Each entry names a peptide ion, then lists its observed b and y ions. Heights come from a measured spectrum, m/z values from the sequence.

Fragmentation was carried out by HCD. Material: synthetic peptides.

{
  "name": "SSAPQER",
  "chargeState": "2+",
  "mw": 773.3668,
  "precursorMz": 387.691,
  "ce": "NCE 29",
  "mzs": [175.071,175.119,246.108,265.140,300.659,304.162,432.220,529.273,600.310,687.342],
  "intensities": [14,9,1,64,6,5,15,100,34,7],
  "annotation": ["b2","y1","b3","y4++","y5++","y2","y3","y4","y5","y6"]
}

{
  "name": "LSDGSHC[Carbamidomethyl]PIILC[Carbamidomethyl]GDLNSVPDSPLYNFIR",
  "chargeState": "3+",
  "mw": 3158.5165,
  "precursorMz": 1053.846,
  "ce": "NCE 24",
  "mzs": [175.119,201.123,288.203,435.271,461.761,484.219,505.277,540.761,549.314,597.263,597.303,611.317,660.851,677.318,705.829,712.378,757.293,763.342,817.930,819.884,825.462,854.346,876.906,920.422,922.515,967.430,969.956,983.970,1009.547,1040.512,1080.514,1124.573,1193.598,1221.626,1306.112,1320.695,1353.629,1363.133,1407.727,1410.650,1521.770,1525.677,1638.761,1752.804,1839.836,1938.905],
  "intensities": [2,1,1,1,1,1,1,1,3,1,1,24,3,1,1,2,3,10,1,5,1,1,7,14,8,6,8,1,8,1,10,3,9,100,1,4,3,1,5,1,4,2,1,1,1,3],
  "annotation": ["y1","b2","y2","y3","y7++","b9++","y8++","b10++","y4","b6","b11++","y10++","y11++","b12++","b13++","y5","b7","b14++","y14++","b15++","y6","b8","b16++","b17++","y7","b9","b18++","y17++","y8","y18++","b10","y9","b11","y10","b24++","y11","b12","b25++","y12","b13","y13","b14","b15","b16","b17","b18"]
}

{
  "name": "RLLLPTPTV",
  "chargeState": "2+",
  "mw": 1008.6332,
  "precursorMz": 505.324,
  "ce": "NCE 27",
  "mzs": [118.086,219.134,248.684,270.192,297.210,316.187,347.734,383.277,396.261,417.234,446.784,496.361,514.287,593.413,627.371,694.461,791.514,892.561],
  "intensities": [4,5,1,1,2,58,3,4,1,1,5,16,6,2,1,100,1,7],
  "annotation": ["y1","y2","b4++","b2","b5++","y3","b6++","b3","b7++","y4","b8++","b4","y5","b5","y6","b6","b7","b8"]
}

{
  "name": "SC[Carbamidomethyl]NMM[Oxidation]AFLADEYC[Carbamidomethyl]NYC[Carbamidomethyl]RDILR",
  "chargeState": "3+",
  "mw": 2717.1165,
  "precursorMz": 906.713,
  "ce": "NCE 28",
  "mzs": [175.119,248.070,362.113,401.287,493.153,640.189,711.226,716.827,781.348,838.861,874.380,930.922,1004.456,1039.975,1113.492,1179.013,1236.034],
  "intensities": [12,65,40,8,23,7,9,12,29,28,58,82,85,100,65,39,50],
  "annotation": ["y1","b2","b3","y3","b4","b5","b6","y10++","y11++","y12++","y13++","y14++","y15++","y16++","y17++","y18++","y19++"]
}

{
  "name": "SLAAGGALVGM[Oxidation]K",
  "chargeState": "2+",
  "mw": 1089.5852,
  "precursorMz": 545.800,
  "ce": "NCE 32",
  "mzs": [147.113,201.123,272.160,294.148,343.198,351.170,410.223,450.238,528.278,563.322,634.359,691.381,748.402,819.439,890.476],
  "intensities": [31,100,52,5,3,25,4,16,8,12,7,13,51,32,45],
  "annotation": ["y1","b2","b3","y2","b4","y3","y9++","y4","b7","y5","y6","y7","y8","y9","y10"]
}

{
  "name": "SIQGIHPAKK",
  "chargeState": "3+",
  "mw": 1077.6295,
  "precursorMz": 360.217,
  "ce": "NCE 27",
  "mzs": [147.113,201.123,222.152,275.208,290.682,329.182,346.245,375.735,439.764,443.298,580.357,733.399,750.462],
  "intensities": [56,41,11,16,29,3,5,30,30,100,18,15,14],
  "annotation": ["y1","b2","y4++","y2","y5++","b3","y3","y7++","y8++","y4","y5","b7","y7"]
}

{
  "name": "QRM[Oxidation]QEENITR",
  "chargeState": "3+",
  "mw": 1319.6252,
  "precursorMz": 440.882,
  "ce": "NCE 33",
  "mzs": [175.119,216.605,276.167,280.634,285.167,389.251,432.202,503.294,560.261,596.791,632.336,689.304,761.379,818.346],
  "intensities": [47,3,84,4,9,55,33,100,17,5,65,13,18,6],
  "annotation": ["y1","b3++","y2","b4++","b2","y3","b3","y4","b4","y9++","y5","b5","y6","b6"]
}

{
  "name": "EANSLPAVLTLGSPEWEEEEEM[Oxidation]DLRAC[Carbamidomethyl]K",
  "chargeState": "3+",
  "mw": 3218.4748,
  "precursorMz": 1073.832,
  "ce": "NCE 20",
  "mzs": [201.087,315.130,402.162,515.246,647.366,683.336,782.404,895.488,983.911,996.536,1055.938,1112.480,1163.004,1219.546,1269.080,1353.125,1409.667],
  "intensities": [2,8,14,57,5,3,9,5,6,3,34,10,14,18,8,100,3],
  "annotation": ["b2","b3","b4","b5","y5","b7","b8","b9","y15++","b10","y17++","y18++","y19++","y20++","y21++","y23++","y24++"]
}

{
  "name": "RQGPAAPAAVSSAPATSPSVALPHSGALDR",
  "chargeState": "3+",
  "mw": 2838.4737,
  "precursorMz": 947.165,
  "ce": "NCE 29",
  "mzs": [175.119,266.148,285.167,290.146,339.688,375.206,378.193,403.230,410.725,426.720,460.259,474.267,483.262,503.775,510.278,518.780,531.289,547.291,568.315,581.315,582.810,611.831,618.321,631.336,660.357,666.855,703.873,717.378,749.405,754.397,755.379,760.894,789.915,809.421,820.442,838.442,852.432,852.937,873.960,902.471,917.476,919.511,937.990,960.992,965.516,994.532,1006.543,1036.553,1093.575,1111.587,1130.090,1135.622,1155.104,1164.612,1165.609,1183.614,1222.654,1319.707,1332.702,1333.188,1406.739,1433.750,1507.786,1520.782,1578.823,1675.876,1746.913,1833.945,1874.972,1920.977,1988.056],
  "intensities": [9,5,1,2,3,6,4,2,32,24,44,2,4,13,3,4,6,2,2,24,5,1,11,3,29,3,11,4,9,7,7,4,1,1,35,42,100,2,7,1,1,20,6,2,19,2,8,26,10,2,2,5,2,84,48,1,7,65,9,1,18,8,10,16,4,27,2,1,1,1,3],
  "annotation": ["y1","y5++","b2","y2","b7++","b8++","y7++","y3","b9++","y8++","b10++","y4","y9++","b11++","b5","y10++","y5","b12++","y11++","b6","b13++","y12++","y6","b14++","y13++","b15++","y14++","b16++","b8","y15++","y7","b17++","y16++","b18++","b9","y17++","y8","b19++","y18++","b20++","y19++","b10","b21++","y20++","y9","b22++","b11","y10","b12","b24++","y24++","y11","b25++","b13","y25++","b26++","y12","y13","b15","b29++","y14","b16","y15","b17","y16","y17","y18","y19","b21","y20","b22"]
}